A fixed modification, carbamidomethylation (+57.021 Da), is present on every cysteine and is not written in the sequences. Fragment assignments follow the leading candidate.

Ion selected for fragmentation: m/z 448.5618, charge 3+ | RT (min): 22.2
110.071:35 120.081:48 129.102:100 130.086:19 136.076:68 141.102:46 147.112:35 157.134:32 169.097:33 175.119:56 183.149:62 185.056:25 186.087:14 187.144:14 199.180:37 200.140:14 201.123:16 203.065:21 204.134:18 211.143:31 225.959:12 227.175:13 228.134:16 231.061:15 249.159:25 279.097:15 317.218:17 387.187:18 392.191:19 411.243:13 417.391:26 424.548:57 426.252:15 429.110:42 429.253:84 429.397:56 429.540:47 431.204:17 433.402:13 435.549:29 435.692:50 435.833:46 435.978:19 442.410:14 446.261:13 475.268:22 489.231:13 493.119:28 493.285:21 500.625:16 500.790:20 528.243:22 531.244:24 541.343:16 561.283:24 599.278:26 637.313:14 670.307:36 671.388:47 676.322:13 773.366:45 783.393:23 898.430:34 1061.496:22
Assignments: 129.102 y1-H2O; 130.086 y1-NH3; 147.112 y1; 203.065 a2; 204.134 y2; 231.061 b2; 317.218 y3; 387.187 y7^2; 392.191 b7^2; 446.261 y4; 561.283 y5; 599.278 b11^2; 676.322 y6; 773.366 y7; 783.393 b7
Proposed sequence: DDLKVPDN[Deamidated]ELGK
Estimated confidence: confident
Modifications: deamidation on N8 | Molecular formula: C57H94N14O23 | Calculated monoisotopic mass: 1342.6616 Da | Residues the ladder does not order: L3-V5

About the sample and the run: Sampled organism(s): Scophthalmus maximus. The sample: material: liver lipid droplets; time: 48 hours post-injection; treatment: PBS injection (control). Protein cleavage by trypsin. Instrument: Q Exactive HF, HCD.